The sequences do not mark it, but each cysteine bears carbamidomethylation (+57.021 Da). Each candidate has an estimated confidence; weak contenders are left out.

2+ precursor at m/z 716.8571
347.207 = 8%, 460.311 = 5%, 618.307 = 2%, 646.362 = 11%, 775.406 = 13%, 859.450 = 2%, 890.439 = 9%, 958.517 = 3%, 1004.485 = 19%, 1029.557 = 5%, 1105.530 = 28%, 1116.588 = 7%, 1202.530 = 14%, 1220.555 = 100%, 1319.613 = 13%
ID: IVDTNDEWIATR [0.99]
Calculated monoisotopic mass: 1431.6994 Da
Matched intensity: 90%
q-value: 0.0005
Precursor neutral mass: 1431.700 Da
Residues the ladder does not order: W8-I9, A10-R12
Assigned peaks:
y3	347.207
y5	646.362
y6	775.406
y7	890.439
y8	1004.485
y9	1105.530
y10-H2O	1202.530
y10	1220.555
y11	1319.613

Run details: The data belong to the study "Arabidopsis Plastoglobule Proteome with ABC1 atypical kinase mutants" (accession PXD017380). Sampled organism(s): Arabidopsis thaliana. Experimental condition: strain: Col-0; time: 2.5 weeks growth; medium: soil, 16 hour photoperiod. The proteins had been digested by trypsin. Acquisition was done on Q Exactive.